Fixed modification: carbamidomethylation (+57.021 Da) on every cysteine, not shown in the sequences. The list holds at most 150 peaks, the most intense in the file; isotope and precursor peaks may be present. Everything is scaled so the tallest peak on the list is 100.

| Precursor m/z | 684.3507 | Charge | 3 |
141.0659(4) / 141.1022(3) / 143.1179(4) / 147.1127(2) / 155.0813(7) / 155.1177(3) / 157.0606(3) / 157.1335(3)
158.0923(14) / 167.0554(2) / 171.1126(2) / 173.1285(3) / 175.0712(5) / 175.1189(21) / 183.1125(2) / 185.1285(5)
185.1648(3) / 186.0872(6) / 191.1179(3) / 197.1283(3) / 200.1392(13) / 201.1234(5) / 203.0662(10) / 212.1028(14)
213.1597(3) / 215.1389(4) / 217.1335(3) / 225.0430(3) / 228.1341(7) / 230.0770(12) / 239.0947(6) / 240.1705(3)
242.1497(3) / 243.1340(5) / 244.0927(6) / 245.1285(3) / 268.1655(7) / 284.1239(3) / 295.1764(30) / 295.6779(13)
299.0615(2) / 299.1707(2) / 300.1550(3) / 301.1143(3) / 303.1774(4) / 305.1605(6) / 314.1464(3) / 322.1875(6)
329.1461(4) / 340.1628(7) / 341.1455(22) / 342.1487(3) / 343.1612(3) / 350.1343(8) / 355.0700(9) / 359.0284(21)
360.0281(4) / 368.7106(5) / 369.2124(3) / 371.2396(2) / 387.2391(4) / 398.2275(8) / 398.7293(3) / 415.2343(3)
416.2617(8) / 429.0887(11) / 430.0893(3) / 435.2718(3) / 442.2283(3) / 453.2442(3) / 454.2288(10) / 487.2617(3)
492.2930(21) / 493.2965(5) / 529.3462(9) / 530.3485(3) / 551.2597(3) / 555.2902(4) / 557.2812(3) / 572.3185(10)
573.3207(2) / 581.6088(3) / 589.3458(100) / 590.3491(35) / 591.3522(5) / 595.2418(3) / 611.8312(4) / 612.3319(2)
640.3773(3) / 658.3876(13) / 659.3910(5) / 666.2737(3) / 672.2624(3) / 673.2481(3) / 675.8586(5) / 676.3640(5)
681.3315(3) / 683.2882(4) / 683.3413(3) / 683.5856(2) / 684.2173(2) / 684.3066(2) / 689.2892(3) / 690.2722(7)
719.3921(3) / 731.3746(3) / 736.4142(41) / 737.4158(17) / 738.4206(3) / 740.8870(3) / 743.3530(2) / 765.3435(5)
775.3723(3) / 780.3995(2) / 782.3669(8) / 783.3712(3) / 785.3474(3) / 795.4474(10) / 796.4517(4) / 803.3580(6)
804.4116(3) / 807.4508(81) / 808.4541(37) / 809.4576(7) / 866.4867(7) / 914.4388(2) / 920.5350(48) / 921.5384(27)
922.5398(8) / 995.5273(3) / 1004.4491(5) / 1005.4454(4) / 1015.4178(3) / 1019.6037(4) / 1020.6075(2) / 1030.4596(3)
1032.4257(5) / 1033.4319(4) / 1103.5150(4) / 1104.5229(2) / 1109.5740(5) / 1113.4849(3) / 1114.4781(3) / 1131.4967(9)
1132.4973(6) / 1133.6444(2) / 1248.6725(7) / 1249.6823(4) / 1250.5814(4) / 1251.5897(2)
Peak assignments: y5 (589.35), y7 (807.45), y8 (920.54), y6 (736.41), y7 isotope (808.45), y5 isotope (590.35), y5++ (295.18), y8 isotope (921.54), PNQ(+0.98) internal (341.15), y4 (492.29), y1 (175.12), y6 isotope (737.42), PN internal (212.10), y1-NH3 (158.09), y5++ isotope (295.68), N(+0.98)N internal (230.08), y5-NH3 (572.32), b2 (203.07), PNQ(+0.98)I internal (454.23), b10 (1131.50), b3 (350.13), y8 2nd isotope (922.54), y7 2nd isotope (809.46), b6 (690.27), PG internal (155.08), y11 (1248.67), PGI internal (268.17), NQ(+0.98) internal (244.09), b7 (803.36), y2-NH3 (305.16), b10 isotope (1132.50), y2 (322.19), LA internal (185.13), y5 2nd isotope (591.35), b9 (1032.43), y4 isotope (493.30), y6++ (368.71), Q(+0.98)I internal (243.13), a2 (175.07), b9 isotope (1033.43), y11 isotope (1249.68), Q(+0.98)I-CO internal (215.14), N(+0.98)NV internal (329.15), y9 (1019.60), GI-CO internal (143.12), y6 2nd isotope (738.42), VL-CO internal (185.16), IN(+0.98)NV internal (442.23), FP-CO internal (217.13), b6-H2O (672.26), PNQ(+0.98) internal isotope (342.15), VL internal (213.16), IN(+0.98)N internal (343.16), b7-H2O (785.35), b10-NH3 (1114.48), LA-CO internal (157.13), b10-H2O (1113.48), b6-NH3 (673.25), FP internal (245.13), y3 (435.27), y6++ isotope (369.21), y6-NH3 (719.39), FPGI internal (415.23), GI internal (171.11), y10 (1133.64), y5-NH3 isotope (573.32), y9 isotope (1020.61)
Best match: SDFPNQ(+0.98)IN(+0.98)NVLAFPGIFR 0.35; or SDFPNQ(+0.98)INN(+0.98)VLAFPGIFR 0.25; or SDFPN(+0.98)QIN(+0.98)NVLAFPGIFR 0.20; or SDFPN(+0.98)QINN(+0.98)VLAFPGIFR 0.15
Observed mass: 2050.030 Da

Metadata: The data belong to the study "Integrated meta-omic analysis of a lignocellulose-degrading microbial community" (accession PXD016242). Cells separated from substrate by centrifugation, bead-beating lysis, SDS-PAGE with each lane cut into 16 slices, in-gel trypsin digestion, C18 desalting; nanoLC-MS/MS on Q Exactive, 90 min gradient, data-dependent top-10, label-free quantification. Sample conditions: organism: SEM1b microbial consortium (Ruminiclostridium thermocellum, Coprothermobacter proteolyticus, Methanothermobacter thermautotrophicus and others); material: cells from culture; medium: spruce cellulose medium; time: 23 h. The proteins were cleaved with trypsin. MS2 spectra: HCD, acquired on Q Exactive.